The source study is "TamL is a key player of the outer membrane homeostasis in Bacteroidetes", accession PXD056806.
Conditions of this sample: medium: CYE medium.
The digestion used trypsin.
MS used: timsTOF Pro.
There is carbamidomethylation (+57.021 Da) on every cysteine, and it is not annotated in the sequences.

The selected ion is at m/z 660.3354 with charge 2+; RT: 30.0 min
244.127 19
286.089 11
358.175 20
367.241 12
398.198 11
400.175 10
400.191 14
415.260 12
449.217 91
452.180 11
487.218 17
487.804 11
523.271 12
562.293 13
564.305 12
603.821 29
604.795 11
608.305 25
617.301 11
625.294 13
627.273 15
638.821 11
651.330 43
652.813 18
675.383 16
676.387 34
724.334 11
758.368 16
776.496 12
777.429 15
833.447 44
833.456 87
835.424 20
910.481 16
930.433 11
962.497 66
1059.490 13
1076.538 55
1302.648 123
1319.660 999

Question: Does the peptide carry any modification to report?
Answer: No modification to report.

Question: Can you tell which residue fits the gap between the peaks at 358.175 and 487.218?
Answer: They sit 129.043 apart, and that matches glutamate (E) (residue mass 129.043).

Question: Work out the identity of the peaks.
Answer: 449.22: y4, 562.29: y5, 675.38: y6, 833.46: y8, 962.50: y9, 1076.54: y10, 244.13: b2, 358.18: b3, 487.22: b4, 758.37: b7, 627.27: b6-H2O, 910.48: b9-H2O, 651.33: precursor-H2O^2+, 1319.66: precursor

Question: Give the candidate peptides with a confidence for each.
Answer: DKNEGTLIGNMK [99%]

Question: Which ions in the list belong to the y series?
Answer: y4, y5, y6, y8, y9 and y10.